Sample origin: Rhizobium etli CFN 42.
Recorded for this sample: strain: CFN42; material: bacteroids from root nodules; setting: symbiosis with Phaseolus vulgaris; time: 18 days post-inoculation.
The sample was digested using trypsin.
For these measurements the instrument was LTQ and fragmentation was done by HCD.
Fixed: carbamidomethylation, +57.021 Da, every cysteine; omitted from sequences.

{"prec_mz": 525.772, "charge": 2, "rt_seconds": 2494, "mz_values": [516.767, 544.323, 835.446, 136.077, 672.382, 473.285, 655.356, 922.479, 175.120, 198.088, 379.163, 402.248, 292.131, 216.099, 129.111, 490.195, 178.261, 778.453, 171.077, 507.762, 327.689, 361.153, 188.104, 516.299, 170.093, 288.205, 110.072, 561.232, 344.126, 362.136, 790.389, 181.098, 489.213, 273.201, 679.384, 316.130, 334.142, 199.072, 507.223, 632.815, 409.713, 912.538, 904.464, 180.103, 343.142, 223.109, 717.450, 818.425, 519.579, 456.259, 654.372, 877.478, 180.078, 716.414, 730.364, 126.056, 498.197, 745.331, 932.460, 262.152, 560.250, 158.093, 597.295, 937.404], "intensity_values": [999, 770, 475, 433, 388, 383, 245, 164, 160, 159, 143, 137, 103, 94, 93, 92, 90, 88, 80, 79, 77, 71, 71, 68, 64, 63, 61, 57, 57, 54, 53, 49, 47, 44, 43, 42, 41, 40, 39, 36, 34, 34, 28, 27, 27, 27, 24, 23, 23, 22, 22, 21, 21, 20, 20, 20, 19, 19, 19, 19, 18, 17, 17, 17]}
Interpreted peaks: imm. Y (136.08), y1-NH3+ (158.09), y1+ (175.12), a2+ (188.10), b2-H2O+ (198.09), b2-NH3+ (199.07), b2+ (216.10), y2+ (288.21), int(YQ) (292.13), b3-H2O+ (361.15), b3-NH3+ (362.14), b3+ (379.16), y3+ (402.25), y7-NH3++ (409.71), y4-NH3+ (456.26), y4+ (473.29), b4-H2O+ (489.21), b4-NH3+ (490.20), b4+ (507.22), prec-H2O++ (516.77), y5+ (544.32), b5-H2O+ (560.25), b5-NH3+ (561.23), y6-NH3+ (655.36), y6+ (672.38), b7-H2O+ (745.33), y7-NH3+ (818.43), y7+ (835.45), y8-H2O+ (904.46), y8+ (922.48)
Best candidate: QSYQAANLR (confidence 99%)
Chemical formula: C44H71N15O15
Theoretical neutral mass: 1049.5254 Da
Explained intensity: 79%
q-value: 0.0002
Observed mass: 1049.529 Da